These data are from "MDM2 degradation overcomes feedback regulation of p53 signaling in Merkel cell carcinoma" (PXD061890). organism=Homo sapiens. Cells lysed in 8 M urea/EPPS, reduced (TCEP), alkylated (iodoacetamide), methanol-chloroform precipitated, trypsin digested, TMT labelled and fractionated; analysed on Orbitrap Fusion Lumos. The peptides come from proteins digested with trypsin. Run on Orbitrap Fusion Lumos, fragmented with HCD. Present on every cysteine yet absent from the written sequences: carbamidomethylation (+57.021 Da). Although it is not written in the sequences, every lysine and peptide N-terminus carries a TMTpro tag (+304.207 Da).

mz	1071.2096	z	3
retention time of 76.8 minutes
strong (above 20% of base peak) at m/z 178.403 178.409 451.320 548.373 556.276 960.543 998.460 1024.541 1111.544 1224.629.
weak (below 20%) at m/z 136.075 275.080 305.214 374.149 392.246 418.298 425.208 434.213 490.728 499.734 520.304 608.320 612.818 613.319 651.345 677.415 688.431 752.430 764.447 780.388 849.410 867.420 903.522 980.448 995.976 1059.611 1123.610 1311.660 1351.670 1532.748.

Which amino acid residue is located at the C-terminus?
K = lysine.

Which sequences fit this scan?
SQMESMLISGYALNCVVGSQGM(+15.99)PK, almost certain, 99%

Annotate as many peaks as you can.
136.08 [imm. Y], 275.08 [NC internal], 305.21 [whole tag], 374.15 [NCV internal], 392.25 [b1+], 451.32 [y1+], 520.30 [b2+], 548.37 [y2+], 651.35 [b3+], 688.43 [y4-CH4SO+], 752.43 [y4+], 780.39 [b4+], 849.41 [b5-H2O+], 867.42 [b5+], 903.52 [y6-CH4SO+], 960.54 [y7-CH4SO+], 980.45 [b6-H2O+], 998.46 [b6+], 1024.54 [y7+], 1059.61 [y8-CH4SO+], 1111.54 [b7+], 1123.61 [y8+], 1224.63 [b8+], 1311.66 [b9+]